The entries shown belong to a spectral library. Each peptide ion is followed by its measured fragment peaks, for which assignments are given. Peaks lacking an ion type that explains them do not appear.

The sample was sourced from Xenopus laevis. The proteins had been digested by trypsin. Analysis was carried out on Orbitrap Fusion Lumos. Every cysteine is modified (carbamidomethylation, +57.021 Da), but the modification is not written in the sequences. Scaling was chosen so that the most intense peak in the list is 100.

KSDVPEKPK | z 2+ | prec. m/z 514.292
101.107 9 a1
129.102 100 y1-H2O
147.113 6 y1
198.124 7 b2-H2O
199.108 6 b2-NH3
216.134 9 b2
226.155 14 y2-H2O
244.165 50 y2
302.134 3 SDV internal
313.152 3 b3-H2O
314.136 4 b3-NH3
331.161 8 b3
355.198 31 PEK internal
372.260 7 y3
402.237 4 a4
430.231 12 b4
505.290 5 precursor-H2O²⁺
505.782 8 precursor-NH3²⁺
598.356 23 y5
697.421 5 y6
784.416 7 b7
812.447 8 y7
899.484 16 y8
Posterior probability: 0.99